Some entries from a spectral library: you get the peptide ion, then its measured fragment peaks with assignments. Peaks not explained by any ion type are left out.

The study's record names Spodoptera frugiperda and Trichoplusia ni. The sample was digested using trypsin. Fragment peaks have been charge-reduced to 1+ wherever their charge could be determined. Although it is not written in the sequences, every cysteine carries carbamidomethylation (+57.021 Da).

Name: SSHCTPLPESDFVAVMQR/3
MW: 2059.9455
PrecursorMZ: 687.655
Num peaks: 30
110.072 141 imm. H
120.081 602 imm. F
143.118 73 int(VA-CO)
171.113 80 int(VA)
175.119 258 y(1)
199.108 259 int(TP)
227.103 401 int(PE)
286.151 100 y(2)-NH3
303.178 87 y(2)
314.134 123 int(PES)
417.193 93 y(3)-NH3
429.162 391 int(PESD)
434.219 273 y(3)
472.161 127 b(4)
533.287 357 y(4)
555.197 85 b(5)-H2O
573.209 294 b(5)
604.324 999 y(5)
652.249 76 b(6)-H2O
670.260 129 b(6)
703.393 500 y(6)
755.351 148 a(7)
765.332 84 b(7)-H2O
783.345 479 b(7)
850.460 281 y(7)
965.489 140 y(8)
1052.520 306 y(9)
1181.563 117 y(10)
1211.499 165 b(11)
1278.614 196 y(11)
Est. probability: 99%

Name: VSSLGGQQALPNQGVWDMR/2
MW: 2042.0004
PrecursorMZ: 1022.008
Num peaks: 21
169.097 24 b(2)-H2O
175.119 94 y(1)
186.087 24 int(GQ)
201.123 24 int(SL)
243.109 50 int(NQ)
256.128 122 b(3)-H2O
306.159 476 y(2)
340.162 26 int(PNQ)
345.177 28 int(SSLG)
356.192 24 int(LGGQ)
421.187 40 y(3)
607.267 84 y(4)
763.355 80 y(6)
891.410 32 y(7)
1085.482 57 y(9)-NH3
1102.509 999 y(9)
1215.593 201 y(10)
1286.631 188 y(11)
1397.661 56 y(12)-NH3
1414.688 86 y(12)
1656.788 72 y(15)
Est. probability: 99%

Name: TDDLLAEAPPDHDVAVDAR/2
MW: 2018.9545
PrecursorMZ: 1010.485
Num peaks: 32
175.119 49 y(1)
185.128 32 int(LA)
201.087 33 int(AE)
217.082 49 b(2)
229.116 48 int(DL)
246.156 524 y(2)
332.108 492 b(3)
342.202 51 int(DLL)
344.145 69 int(DDL)
361.182 41 y(3)
417.199 119 a(4)
427.182 42 b(4)-H2O
445.193 198 b(4)
457.229 31 int(DDLL)
531.288 56 y(5)
540.267 48 b(5)-H2O
558.277 63 b(5)
562.226 51 int(PPDHD)
611.302 51 b(6)-H2O
629.315 35 b(6)
630.357 169 y(6)
745.384 43 y(7)
882.441 314 y(8)
997.467 76 y(9)
1094.521 179 y(10)
1173.558 89 y(11)-H2O
1191.574 999 y(11)
1262.611 177 y(12)
1373.645 34 y(13)-H2O
1391.652 96 y(13)
1462.690 139 y(14)
1575.770 34 y(15)
Est. probability: 99%

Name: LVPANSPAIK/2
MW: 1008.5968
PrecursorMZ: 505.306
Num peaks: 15
129.102 189 y(1)-H2O
130.086 140 y(1)-NH3
147.113 250 y(1)
185.165 523 a(2)
213.160 111 b(2)
249.160 999 y(5)-H2O²⁺
260.197 78 y(2)
283.140 74 int(PAN)
370.172 151 int(PANS)
428.287 274 y(4)
515.319 90 y(5)
538.262 141 int(PANSPA)
629.362 330 y(6)
700.399 434 y(7)
797.452 965 y(8)
Est. probability: 99%